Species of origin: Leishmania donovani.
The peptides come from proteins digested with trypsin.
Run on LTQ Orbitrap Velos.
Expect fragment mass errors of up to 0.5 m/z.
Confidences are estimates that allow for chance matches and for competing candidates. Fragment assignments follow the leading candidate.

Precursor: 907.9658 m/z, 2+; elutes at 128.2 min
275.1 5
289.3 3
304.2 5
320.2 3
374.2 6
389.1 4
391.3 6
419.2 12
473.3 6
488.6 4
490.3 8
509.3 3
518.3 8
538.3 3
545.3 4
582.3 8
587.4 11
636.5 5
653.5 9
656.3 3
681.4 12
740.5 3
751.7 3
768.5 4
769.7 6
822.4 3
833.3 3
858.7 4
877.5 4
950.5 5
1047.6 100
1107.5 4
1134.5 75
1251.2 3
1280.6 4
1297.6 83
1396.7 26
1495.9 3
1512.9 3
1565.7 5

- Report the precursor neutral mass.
  The calculation (m/z − 1.00728) × 2 returns 1813.917 Da.

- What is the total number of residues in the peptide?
  15 residues in total.

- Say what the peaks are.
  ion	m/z
y2 +ER	304.2
y4 +QI	545.3
y6 +NY	822.4
y7 +Q	950.5
y8 +P	1047.6
y9 +S	1134.5
y10 +Y	1297.6
y11 +V	1396.7
y12 +V	1495.9
b3 +YGV	320.2
b4 +V	419.2
b5 +V	518.3
b6 +Y	681.4
b7 +S	768.5
b10 +PQN	1107.5
y10-NH3	1280.6
a4	391.3
a5	490.3
a6	653.5

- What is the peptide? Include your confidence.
  YGVVVYSPQNYQIER (high, 99%)

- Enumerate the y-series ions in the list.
  y2, y4, y6, y7, y8, y9, y10, y11 and y12.